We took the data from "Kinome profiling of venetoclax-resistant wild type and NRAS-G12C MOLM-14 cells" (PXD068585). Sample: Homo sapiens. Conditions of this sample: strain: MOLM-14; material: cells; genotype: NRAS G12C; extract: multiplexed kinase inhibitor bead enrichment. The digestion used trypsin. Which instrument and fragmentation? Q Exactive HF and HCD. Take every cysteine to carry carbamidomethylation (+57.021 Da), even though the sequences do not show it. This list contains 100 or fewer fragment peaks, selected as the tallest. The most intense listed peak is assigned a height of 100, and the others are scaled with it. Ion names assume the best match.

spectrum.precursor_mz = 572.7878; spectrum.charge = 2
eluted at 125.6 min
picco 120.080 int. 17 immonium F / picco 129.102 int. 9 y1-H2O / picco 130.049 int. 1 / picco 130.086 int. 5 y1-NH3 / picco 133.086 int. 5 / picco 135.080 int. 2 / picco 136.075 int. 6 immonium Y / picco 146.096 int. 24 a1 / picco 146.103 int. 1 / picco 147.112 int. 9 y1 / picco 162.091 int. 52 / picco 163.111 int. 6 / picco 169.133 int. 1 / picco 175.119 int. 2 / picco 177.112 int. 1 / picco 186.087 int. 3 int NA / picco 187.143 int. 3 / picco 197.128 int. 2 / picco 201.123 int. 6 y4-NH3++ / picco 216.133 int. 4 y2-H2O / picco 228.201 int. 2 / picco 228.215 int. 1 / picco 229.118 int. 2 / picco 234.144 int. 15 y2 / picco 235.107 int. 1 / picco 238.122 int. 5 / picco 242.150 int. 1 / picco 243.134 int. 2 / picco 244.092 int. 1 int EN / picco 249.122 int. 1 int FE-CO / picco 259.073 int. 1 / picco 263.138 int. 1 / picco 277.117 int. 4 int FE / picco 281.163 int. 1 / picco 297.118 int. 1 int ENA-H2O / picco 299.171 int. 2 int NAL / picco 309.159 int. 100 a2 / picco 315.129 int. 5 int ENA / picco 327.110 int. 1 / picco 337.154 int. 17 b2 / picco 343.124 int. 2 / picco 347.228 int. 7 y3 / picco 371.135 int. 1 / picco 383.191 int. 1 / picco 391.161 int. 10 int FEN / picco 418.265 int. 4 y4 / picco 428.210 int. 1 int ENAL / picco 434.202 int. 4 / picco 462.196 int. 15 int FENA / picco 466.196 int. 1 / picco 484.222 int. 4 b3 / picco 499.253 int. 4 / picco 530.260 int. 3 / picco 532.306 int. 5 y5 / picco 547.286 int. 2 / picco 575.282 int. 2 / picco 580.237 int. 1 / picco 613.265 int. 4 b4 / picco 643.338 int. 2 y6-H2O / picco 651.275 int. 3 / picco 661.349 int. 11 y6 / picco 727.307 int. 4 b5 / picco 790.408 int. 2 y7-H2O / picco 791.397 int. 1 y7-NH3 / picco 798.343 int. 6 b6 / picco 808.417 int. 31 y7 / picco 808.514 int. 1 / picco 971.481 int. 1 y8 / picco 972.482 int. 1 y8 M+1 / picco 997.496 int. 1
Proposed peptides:
* [+26.0157]-FYFENALSK, probability 75%
* none of these, probability 25%